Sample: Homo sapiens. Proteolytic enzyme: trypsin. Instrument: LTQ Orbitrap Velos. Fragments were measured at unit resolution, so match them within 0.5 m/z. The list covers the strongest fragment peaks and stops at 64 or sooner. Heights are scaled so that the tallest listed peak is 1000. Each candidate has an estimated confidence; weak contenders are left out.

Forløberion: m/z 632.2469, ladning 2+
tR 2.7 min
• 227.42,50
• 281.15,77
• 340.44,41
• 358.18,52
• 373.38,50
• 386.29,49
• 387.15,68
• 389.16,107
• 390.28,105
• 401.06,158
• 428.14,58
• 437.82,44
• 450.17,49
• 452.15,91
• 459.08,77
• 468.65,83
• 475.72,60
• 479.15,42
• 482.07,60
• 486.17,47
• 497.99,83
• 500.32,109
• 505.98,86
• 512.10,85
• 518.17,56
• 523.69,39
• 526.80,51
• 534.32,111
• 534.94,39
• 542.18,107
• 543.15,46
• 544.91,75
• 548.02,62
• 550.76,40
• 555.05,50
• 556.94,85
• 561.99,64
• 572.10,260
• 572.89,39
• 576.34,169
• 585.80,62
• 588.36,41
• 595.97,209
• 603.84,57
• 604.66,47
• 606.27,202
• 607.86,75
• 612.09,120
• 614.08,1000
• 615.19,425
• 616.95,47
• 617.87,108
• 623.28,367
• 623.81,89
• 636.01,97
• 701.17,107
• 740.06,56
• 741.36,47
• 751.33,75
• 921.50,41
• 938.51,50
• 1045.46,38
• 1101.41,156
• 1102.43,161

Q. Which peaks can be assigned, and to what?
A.
y5 500.32
y6 +G 556.94
y7 +G 614.08
y8 +S 701.17
b7 505.98
b14 1101.41
y5-H2O 482.07
y7-H2O 595.97
p-H2O²⁺ 623.28
y7 M+1 615.19

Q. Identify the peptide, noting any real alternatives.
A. {"GGGGGGYGSGGSSYGS": "firm"}

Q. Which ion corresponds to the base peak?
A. The ion y7 gives the peak at m/z 614.08; it corresponds to the last 7 residues (GGSSYGS), charge 1+.